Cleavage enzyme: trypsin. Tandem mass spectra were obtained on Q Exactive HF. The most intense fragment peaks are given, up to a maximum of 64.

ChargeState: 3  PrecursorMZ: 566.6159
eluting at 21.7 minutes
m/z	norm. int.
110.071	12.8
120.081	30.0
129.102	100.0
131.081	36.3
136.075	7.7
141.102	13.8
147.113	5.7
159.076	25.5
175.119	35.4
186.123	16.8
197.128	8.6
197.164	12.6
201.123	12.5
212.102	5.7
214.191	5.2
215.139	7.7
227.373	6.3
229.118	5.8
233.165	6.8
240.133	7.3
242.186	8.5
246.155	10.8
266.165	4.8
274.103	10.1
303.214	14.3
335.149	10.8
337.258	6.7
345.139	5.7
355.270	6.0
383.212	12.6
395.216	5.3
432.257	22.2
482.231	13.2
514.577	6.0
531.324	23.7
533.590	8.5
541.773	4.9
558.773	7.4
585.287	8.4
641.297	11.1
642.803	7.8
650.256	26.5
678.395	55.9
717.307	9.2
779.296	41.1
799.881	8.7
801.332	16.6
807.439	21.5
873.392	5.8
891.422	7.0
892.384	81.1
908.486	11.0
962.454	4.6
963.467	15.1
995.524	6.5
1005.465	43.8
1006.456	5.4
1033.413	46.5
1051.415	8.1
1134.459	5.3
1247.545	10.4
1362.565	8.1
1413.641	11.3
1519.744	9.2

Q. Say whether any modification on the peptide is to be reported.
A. No, nothing to report.

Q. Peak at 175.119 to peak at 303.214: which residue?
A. Spacing 128.095 -> lysine (K), residue mass 128.095.

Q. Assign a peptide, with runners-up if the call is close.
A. VGKEDSSSTEFVEKR (99%)

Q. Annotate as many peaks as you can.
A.
Imm-F 120.081
a2 129.102
y1 175.119
y4++ 266.165
y2 303.214
y6-H2O++ 395.216
y3 432.257
y4 531.324
y14+++ 533.590
y9++ 541.773
y10++ 585.287
y11++ 642.803
y5 678.395
y14++ 799.881
y6 807.439
b9-H2O 873.392
b9 891.422
y7 908.486
y8 995.524
y12 1413.641